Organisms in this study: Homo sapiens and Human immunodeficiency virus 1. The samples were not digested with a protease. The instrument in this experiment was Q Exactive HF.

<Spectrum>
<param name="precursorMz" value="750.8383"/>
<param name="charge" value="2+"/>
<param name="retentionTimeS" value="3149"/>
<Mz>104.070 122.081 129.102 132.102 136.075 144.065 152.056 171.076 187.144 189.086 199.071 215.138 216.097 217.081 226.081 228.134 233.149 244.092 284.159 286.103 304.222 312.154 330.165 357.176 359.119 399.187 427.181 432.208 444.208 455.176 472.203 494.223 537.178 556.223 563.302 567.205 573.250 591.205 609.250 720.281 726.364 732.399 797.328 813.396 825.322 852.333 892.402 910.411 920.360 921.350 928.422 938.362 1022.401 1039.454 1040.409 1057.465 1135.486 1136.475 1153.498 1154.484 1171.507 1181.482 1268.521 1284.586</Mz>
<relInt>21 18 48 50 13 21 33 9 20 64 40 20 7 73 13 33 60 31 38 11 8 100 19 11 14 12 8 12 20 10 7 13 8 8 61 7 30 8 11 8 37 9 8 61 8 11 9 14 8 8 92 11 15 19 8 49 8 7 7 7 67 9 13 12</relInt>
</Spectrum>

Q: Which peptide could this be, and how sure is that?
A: DTLNEDSYKDSTL, firm

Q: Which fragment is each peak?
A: 132.10 y1; 136.08 immonium Y; 189.09 a2; 199.07 b2-H2O; 215.14 y2-H2O; 216.10 int NE-CO; 217.08 b2; 226.08 int NE-H2O; 228.13 int LN; 233.15 y2; 244.09 int NE; 312.15 b3-H2O; 330.17 b3; 357.18 int LNE; 359.12 int NED; 427.18 b4-NH3; 432.21 int KDST; 444.21 b4; 472.20 int LNED; 494.22 int DSYK; 556.22 b5-NH3; 563.30 y5; 573.25 b5; 726.36 y6; 813.40 y7; 910.41 y8-H2O; 920.36 b8-H2O; 921.35 b8-NH3; 928.42 y8; 938.36 b8; 1039.45 y9-H2O; 1057.47 y9; 1153.50 y10-H2O; 1154.48 y10-NH3; 1171.51 y10; 1181.48 b10; 1268.52 b11; 1284.59 y11

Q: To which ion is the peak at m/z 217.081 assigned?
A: Ion: b2. m/z: 217.081. Corresponds to the first 2 residues (DT), charge 1+.